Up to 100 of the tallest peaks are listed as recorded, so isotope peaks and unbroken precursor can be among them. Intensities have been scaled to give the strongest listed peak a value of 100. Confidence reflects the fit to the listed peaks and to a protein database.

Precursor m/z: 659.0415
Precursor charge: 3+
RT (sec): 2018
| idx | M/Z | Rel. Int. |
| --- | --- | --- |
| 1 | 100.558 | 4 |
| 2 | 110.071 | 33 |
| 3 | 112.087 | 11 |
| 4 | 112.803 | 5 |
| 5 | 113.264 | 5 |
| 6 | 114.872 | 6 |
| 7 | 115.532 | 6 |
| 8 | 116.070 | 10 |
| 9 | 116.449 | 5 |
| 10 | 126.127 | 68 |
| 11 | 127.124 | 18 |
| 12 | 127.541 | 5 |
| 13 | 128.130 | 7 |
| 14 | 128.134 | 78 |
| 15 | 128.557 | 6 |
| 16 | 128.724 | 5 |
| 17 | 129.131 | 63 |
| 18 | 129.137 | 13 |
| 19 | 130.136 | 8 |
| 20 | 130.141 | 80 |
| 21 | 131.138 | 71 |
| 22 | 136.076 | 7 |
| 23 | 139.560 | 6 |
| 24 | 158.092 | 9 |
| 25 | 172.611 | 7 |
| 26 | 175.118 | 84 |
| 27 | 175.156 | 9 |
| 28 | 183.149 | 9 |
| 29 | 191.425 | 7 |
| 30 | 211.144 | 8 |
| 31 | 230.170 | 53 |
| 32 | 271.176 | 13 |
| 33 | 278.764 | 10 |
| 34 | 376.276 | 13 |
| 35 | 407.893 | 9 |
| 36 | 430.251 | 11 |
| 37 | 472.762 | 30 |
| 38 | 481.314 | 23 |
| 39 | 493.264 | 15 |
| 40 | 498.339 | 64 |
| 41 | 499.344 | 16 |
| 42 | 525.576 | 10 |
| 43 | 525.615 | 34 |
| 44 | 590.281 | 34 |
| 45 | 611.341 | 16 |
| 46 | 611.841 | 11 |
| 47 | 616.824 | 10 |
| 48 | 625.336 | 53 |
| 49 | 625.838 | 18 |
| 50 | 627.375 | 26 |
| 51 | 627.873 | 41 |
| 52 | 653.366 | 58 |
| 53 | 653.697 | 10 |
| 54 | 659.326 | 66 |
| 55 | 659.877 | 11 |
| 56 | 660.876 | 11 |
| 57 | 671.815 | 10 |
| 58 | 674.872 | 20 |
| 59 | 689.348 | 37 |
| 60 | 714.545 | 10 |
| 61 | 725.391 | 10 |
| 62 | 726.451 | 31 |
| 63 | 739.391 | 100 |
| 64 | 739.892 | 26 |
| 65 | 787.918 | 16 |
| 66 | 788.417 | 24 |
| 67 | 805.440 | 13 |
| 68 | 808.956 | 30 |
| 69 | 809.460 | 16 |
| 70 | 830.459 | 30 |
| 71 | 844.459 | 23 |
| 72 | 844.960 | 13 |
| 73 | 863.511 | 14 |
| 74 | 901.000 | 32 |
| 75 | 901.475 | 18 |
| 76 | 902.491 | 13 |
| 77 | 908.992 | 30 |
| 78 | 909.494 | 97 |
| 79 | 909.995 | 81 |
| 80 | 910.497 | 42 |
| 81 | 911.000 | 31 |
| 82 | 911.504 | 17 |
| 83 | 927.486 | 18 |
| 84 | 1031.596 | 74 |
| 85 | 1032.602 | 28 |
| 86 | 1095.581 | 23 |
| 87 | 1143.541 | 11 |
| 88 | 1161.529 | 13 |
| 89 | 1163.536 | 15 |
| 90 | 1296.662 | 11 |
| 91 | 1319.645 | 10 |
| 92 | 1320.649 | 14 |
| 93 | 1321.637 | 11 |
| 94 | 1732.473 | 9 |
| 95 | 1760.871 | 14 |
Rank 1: [TMT6plex]-EAC[Carbamidomethyl]VVRPAHVEPLLR (0.99)
Precursor mass error: -0.5 ppm
Bonds covered: 13 of 14
Protein: Nicotinate phosphoribosyltransferase (NAPRT, A0ABI7VUL0)
Location: 461-475
Protein's organism: Felis catus
Measured neutral mass: 1974.103 Da
Order not fixed by the main ion series: P7-A8
What each peak is: [(110.07, "imm. H"), (112.09, "imm. R-NH3"), (126.13, "reporter"), (127.12, "reporter"), (128.13, "reporter"), (128.13, "reporter"), (129.13, "reporter"), (129.14, "reporter"), (130.14, "reporter"), (130.14, "reporter"), (131.14, "reporter"), (158.09, "y1-NH3"), (175.12, "y1"), (183.15, "internal-PL-CO"), (211.14, "internal-PL"), (230.17, "tag ion"), (271.18, "y2-NH3"), (430.25, "b2"), (472.76, "b6²⁺"), (481.31, "y4-NH3"), (498.34, "y4"), (499.34, "y4 13C"), (590.28, "b3"), (616.82, "b9-NH3²⁺"), (625.34, "b9²⁺"), (625.84, "b9²⁺ 13C"), (653.37, "prec-NH3³⁺"), (653.70, "prec-NH3³⁺ 13C"), (674.87, "b10²⁺"), (689.35, "b4"), (726.45, "y6"), (739.39, "b11²⁺"), (739.89, "b11²⁺ 13C"), (787.92, "b12²⁺"), (788.42, "b5"), (808.96, "y14²⁺"), (809.46, "y14²⁺ 13C"), (844.46, "b13²⁺"), (844.96, "b13²⁺ 13C"), (863.51, "y7"), (901.00, "b14²⁺"), (927.49, "b6-NH3"), (1031.60, "y9"), (1032.60, "y9 13C"), (1095.58, "b8-NH3")]

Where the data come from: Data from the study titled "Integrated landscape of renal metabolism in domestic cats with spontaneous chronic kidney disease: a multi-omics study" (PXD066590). The sample material stems from Felis catus. The sample: material: kidney medulla. Proteins were digested with trypsin. Instrument = Orbitrap Fusion Lumos.